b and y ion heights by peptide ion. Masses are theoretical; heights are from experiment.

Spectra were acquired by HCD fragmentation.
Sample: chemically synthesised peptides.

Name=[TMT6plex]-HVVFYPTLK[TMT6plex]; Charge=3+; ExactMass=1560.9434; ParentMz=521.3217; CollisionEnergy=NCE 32
|idx|m/z|rel. int.|Ion|
|:---|:---|:---|:---|
|1|233.652|5.00|b2^2|
|2|245.184|1.00|y2^2|
|3|283.187|25.00|b3^2|
|4|344.234|50.00|y4^2|
|5|356.721|23.00|b4^2|
|6|367.229|24.00|b1|
|7|376.276|37.99|y1|
|8|425.765|5.00|y5^2|
|9|438.252|2.00|b5^2|
|10|466.298|39.99|b2|
|11|489.360|45.00|y2|
|12|565.366|75.00|b3|
|13|590.407|45.00|y3|
|14|687.460|100.00|y4|
|15|712.434|87.01|b4|
|16|850.524|5.00|y5|
|17|875.498|29.00|b5|
|18|997.592|2.00|y6|
END

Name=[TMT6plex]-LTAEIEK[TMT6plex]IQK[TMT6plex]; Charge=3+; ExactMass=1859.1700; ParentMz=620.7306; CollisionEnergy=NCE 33
|idx|m/z|rel. int.|Ion|
|:---|:---|:---|:---|
|1|343.254|56.98|b1|
|2|376.276|33.01|y1|
|3|444.302|18.99|b2|
|4|487.842|70.02|y4^2|
|5|504.334|43.99|y2|
|6|515.339|12.00|b3|
|7|552.363|23.00|y5^2|
|8|608.905|68.99|y6^2|
|9|617.418|32.01|y3|
|10|622.387|62.01|b7^2|
|11|644.382|37.99|b4|
|12|673.426|21.00|y7^2|
|13|678.929|41.99|b8^2|
|14|708.945|35.01|y8^2|
|15|742.958|24.00|b9^2|
|16|757.466|10.00|b5|
|17|759.469|100.00|y9^2|
|18|886.508|16.00|b6|
|19|974.676|4.00|y4|
END

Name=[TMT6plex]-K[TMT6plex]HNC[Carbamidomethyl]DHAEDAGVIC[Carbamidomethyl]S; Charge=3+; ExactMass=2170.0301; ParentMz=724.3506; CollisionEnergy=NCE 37
|idx|m/z|rel. int.|Ion|
|:---|:---|:---|:---|
|1|106.050|3.00|y1|
|2|266.081|41.99|y2|
|3|379.165|5.00|y3|
|4|499.784|3.00|b4^2|
|5|557.297|46.00|b5^2|
|6|587.428|5.00|b1|
|7|625.827|37.99|b6^2|
|8|661.345|22.00|b7^2|
|9|725.867|27.00|b8^2|
|10|783.380|54.98|b9^2|
|11|818.899|28.00|b10^2|
|12|847.409|100.00|b11^2|
|13|896.944|20.00|b12^2|
|14|1113.588|9.00|b5|
END

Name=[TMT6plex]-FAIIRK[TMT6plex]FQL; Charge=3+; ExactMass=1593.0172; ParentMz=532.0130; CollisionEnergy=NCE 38
|idx|m/z|rel. int.|Ion|
|:---|:---|:---|:---|
|1|132.102|10.00|y1|
|2|260.160|6.67|y2|
|3|377.239|23.33|b1|
|4|415.776|13.33|b5^2|
|5|448.276|66.65|b2|
|6|460.798|6.67|y5^2|
|7|517.340|10.00|y6^2|
|8|561.360|100.00|b3|
|9|573.882|10.00|y7^2|
|10|609.400|39.99|y8^2|
|11|667.939|6.67|b7^2|
|12|674.444|16.66|b4|
|13|764.487|20.00|y4|
|14|830.545|6.67|b5|
END

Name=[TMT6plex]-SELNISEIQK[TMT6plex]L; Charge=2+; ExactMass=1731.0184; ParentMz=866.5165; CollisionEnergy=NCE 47
|idx|m/z|rel. int.|Ion|
|:---|:---|:---|:---|
|1|317.202|47.00|b1|
|2|446.245|100.00|b2|
|3|489.360|18.99|y2|
|4|559.329|39.99|b3|
|5|617.418|13.00|y3|
|6|673.372|73.00|b4|
|7|730.502|6.00|y4|
|8|786.456|15.00|b5|
|9|859.545|2.00|y5|
|10|873.488|12.00|b6|
|11|946.577|4.00|y6|
|12|1002.531|11.00|b7|
|13|1115.615|3.00|b8|
END

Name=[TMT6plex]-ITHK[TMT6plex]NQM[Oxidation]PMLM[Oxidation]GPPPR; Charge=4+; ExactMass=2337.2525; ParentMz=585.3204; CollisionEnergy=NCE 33
|idx|m/z|rel. int.|Ion|
|:---|:---|:---|:---|
|1|175.119|3.90|y1|
|2|233.642|5.19|y4^2|
|3|272.172|5.19|y2|
|4|291.184|2.60|b3^2|
|5|335.671|2.60|y6^2|
|6|343.254|2.60|b1|
|7|351.559|12.99|b5^3|
|8|369.224|11.69|y3|
|9|392.213|2.60|y7^2|
|10|394.245|58.45|b6^3|
|11|443.257|100.00|b7^3|
|12|466.277|24.67|y4|
|13|469.813|11.69|b4^2|
|14|475.608|28.56|b8^3|
|15|506.259|11.69|y9^2|
|16|519.288|31.18|b9^3|
|17|523.299|40.26|y5|
|18|526.834|9.09|b5^2|
|19|556.982|11.69|b10^3|
|20|590.864|27.27|b6^2|
|21|605.994|6.49|b11^3|
|22|664.381|36.35|b7^2|
|23|670.334|22.08|y6|
|24|778.428|7.79|b9^2|
|25|783.418|16.88|y7|
|26|834.970|2.60|b10^2|
|27|914.459|2.60|y8|
|28|1011.511|10.39|y9|
END

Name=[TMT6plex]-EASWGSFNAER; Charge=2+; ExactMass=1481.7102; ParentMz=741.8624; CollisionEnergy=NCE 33
|idx|m/z|rel. int.|Ion|
|:---|:---|:---|:---|
|1|175.119|100.00|y1|
|2|359.213|66.65|b1|
|3|430.250|33.33|b2|
|4|517.282|33.33|b3|
|5|703.361|22.22|b4|
|6|760.383|22.22|b5|
|7|780.363|22.22|y7|
|8|847.415|33.33|b6|
|9|966.443|22.22|y8|
|10|994.483|11.11|b7|
|11|1053.475|22.22|y9|
|12|1108.526|11.11|b8|
|13|1124.512|33.33|y10|
|14|1308.606|11.11|b10|
END

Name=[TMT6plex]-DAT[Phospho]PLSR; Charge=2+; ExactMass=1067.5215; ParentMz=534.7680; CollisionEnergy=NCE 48
|idx|m/z|rel. int.|Ion|
|:---|:---|:---|:---|
|1|175.119|100.00|y1|
|2|262.151|18.01|y2|
|3|345.197|62.99|b1|
|4|375.235|3.00|y3|
|5|416.234|26.00|b2|
|6|472.288|60.01|y4|
END

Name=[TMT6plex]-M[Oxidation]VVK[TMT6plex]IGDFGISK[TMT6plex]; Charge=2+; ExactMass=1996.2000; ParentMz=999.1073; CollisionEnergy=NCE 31
|idx|m/z|rel. int.|Ion|
|:---|:---|:---|:---|
|1|376.276|34.01|y1|
|2|377.206|12.00|b1|
|3|463.308|29.00|y2|
|4|476.274|10.00|b2|
|5|575.342|13.00|b3|
|6|576.392|5.00|y3|
|7|609.370|13.00|b7^2|
|8|633.413|13.00|y4|
|9|711.940|12.00|y9^2|
|10|761.474|13.00|y10^2|
|11|767.957|6.00|b10^2|
|12|780.482|100.00|y5|
|13|811.008|37.99|y11^2|
|14|811.473|18.01|b11^2|
|15|895.509|9.00|y6|
|16|932.600|21.00|b4|
|17|952.530|56.98|y7|
|18|1045.684|18.99|b5|
|19|1065.614|31.01|y8|
|20|1217.733|47.00|b7|
|21|1364.801|4.00|b8|
|22|1422.872|18.01|y9|
|23|1521.940|13.00|y10|
|24|1534.907|8.00|b10|
|25|1621.009|8.00|y11|
|26|1621.939|6.00|b11|
END

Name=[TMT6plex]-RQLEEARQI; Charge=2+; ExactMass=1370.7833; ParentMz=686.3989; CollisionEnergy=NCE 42
|idx|m/z|rel. int.|Ion|
|:---|:---|:---|:---|
|1|132.102|6.00|y1|
|2|260.160|13.00|y2|
|3|378.732|20.00|b4^2|
|4|386.271|54.00|b1|
|5|416.262|11.00|y3|
|6|443.253|40.99|b5^2|
|7|478.772|21.00|b6^2|
|8|487.299|100.00|y4|
|9|514.330|8.00|b2|
|10|556.822|93.99|b7^2|
|11|616.341|32.01|y5|
|12|620.852|22.00|b8^2|
|13|627.414|11.00|b3|
|14|745.384|21.00|y6|
|15|756.457|38.99|b4|
|16|858.468|23.00|y7|
|17|885.499|58.01|b5|
|18|956.536|32.01|b6|
|19|986.527|33.01|y8|
END

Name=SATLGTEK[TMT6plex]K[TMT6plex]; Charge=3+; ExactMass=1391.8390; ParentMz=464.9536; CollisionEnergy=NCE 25
|idx|m/z|rel. int.|Ion|
|:---|:---|:---|:---|
|1|159.076|6.00|b2|
|2|260.124|11.00|b3|
|3|367.270|4.00|y2^2|
|4|376.276|5.00|y1|
|5|431.792|7.00|y3^2|
|6|482.316|16.00|y4^2|
|7|510.826|100.00|y5^2|
|8|567.368|28.00|y6^2|
|9|617.892|18.01|y7^2|
END

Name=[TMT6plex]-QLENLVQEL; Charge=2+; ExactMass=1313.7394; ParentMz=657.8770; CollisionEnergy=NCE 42
|idx|m/z|rel. int.|Ion|
|:---|:---|:---|:---|
|1|132.102|15.00|y1|
|2|358.229|23.00|b1|
|3|471.313|18.99|b2|
|4|600.355|33.01|b3|
|5|601.356|7.00|y5|
|6|714.398|100.00|b4|
|7|715.398|25.00|y6|
|8|827.482|42.99|b5|
|9|926.551|9.00|b6|
|10|1054.609|1.00|b7|
END